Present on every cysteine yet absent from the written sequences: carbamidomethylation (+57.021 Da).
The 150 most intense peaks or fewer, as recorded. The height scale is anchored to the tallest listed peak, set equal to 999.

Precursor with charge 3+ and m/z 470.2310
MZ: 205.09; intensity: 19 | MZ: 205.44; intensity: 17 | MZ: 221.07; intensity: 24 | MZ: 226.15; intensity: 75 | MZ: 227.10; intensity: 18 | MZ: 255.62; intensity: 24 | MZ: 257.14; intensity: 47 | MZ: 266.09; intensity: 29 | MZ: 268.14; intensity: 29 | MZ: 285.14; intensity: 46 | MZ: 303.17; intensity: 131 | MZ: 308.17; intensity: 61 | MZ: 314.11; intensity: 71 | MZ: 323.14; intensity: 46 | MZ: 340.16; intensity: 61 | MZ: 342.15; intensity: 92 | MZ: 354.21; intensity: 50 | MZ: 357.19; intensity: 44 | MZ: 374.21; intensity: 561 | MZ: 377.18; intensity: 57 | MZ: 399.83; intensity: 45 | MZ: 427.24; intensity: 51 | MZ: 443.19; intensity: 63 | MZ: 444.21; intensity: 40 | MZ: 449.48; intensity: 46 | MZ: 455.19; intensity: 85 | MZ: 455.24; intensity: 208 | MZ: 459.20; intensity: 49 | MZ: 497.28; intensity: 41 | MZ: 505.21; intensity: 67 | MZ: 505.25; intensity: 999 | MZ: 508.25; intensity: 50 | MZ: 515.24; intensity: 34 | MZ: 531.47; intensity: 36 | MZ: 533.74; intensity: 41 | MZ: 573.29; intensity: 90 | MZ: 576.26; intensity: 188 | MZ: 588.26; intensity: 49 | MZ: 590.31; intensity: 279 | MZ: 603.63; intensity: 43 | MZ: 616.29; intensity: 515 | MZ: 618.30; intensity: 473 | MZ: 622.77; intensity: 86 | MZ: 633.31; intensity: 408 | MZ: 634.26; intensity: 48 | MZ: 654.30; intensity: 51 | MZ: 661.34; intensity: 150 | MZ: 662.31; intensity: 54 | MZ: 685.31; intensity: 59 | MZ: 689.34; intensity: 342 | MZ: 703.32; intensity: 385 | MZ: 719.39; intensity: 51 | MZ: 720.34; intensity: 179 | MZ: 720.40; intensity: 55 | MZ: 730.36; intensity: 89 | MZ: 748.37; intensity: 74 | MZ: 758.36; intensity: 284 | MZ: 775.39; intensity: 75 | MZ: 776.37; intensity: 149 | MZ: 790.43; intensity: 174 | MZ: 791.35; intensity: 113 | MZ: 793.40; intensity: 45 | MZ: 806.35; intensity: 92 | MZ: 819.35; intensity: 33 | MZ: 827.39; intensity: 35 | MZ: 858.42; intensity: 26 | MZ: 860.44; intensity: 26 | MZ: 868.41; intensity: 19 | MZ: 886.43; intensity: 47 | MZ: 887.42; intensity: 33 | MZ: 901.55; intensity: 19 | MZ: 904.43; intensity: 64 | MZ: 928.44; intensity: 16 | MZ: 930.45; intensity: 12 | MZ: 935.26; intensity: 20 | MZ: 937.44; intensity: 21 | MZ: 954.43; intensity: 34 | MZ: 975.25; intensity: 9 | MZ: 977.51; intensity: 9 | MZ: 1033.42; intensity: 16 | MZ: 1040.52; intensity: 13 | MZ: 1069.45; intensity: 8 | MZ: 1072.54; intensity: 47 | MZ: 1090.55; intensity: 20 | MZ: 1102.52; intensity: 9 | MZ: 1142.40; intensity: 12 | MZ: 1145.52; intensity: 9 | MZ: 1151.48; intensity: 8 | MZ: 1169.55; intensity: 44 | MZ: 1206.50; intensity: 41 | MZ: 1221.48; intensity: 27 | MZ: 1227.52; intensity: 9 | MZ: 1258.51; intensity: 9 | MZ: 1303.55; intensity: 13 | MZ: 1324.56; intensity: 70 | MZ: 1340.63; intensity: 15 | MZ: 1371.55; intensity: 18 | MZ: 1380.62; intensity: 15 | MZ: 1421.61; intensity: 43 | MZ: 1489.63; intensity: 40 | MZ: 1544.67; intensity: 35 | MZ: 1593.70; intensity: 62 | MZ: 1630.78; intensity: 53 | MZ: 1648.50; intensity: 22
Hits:
#1 IGHFYASQMAQR	high
PTMs: none
Calculated monoisotopic mass: 1407.6718 Da
Matched intensity: 61%
Backbone bonds with an ion: 8 of 11
Peptide ends: one end was not made by the enzyme
Stretches of unproven order: I1-H3, Q11-R12
Annotated peaks: 303.17 [y2], 308.17 [b3], 342.15 [int GHF], 357.19 [y3-17], 374.21 [y3], 427.24 [a4], 455.24 [b4], 505.25 [y4], 590.31 [a5], 616.29 [y5-17], 618.30 [b5], 633.31 [y5], 661.34 [a6], 689.34 [b6], 703.32 [y6-17], 720.34 [y6], 748.37 [a7], 758.36 [b7-18], 776.37 [b7], 904.43 [b8], 954.43 [y8]

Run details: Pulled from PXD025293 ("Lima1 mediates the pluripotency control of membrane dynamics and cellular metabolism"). In terms of species, the sample is from Mus musculus. The sample was digested using trypsin. The instrument used was timsTOF Pro. The software merged each recognised isotope cluster into one peak at charge 1.